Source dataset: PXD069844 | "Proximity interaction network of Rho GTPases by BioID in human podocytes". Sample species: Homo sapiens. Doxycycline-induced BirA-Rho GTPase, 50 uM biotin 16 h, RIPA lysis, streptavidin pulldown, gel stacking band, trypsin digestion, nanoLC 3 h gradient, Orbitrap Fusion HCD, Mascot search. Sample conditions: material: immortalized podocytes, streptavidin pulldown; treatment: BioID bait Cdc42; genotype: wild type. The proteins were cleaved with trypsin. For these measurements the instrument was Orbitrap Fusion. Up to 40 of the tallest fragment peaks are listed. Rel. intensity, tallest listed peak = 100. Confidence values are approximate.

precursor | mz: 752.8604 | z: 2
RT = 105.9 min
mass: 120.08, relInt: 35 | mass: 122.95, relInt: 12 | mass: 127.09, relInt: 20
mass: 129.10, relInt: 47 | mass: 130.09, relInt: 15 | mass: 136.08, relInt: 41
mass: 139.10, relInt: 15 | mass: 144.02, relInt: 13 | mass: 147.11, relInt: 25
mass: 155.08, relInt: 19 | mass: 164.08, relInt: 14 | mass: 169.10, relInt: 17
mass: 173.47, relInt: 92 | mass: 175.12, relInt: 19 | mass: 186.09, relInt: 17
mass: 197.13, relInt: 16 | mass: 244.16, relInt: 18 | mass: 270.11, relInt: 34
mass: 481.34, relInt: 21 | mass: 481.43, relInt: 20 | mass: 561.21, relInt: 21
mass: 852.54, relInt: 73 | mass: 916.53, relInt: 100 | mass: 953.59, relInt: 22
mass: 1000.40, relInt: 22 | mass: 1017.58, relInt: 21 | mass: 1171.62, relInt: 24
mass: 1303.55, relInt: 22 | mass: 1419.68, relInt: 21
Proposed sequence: GPDGC(+58.01)TPLM(+15.99)LASLR
ID confidence: highly likely
Other possibilities: none found
Mods: carboxymethylation on C5 and oxidation on M9
Molecular formula: C62H105N17O22S2
Calculated mass: 1503.7062 Da
Bonds covered: 5 of 13
Protein: Neurogenic locus notch homolog protein 2 (NOTCH2, Q04721)
Taxon: Homo sapiens
Measured neutral mass: 1503.706 Da
Peak annotations: y8 = 916.53 | y8-CH4SO = 852.54 | b3 = 270.11 | y11-CH4SO = 1171.62 | y9-CH4SO = 953.59 | y9 = 1017.58 | a2 = 127.09 | y1 = 175.12 | b2 = 155.08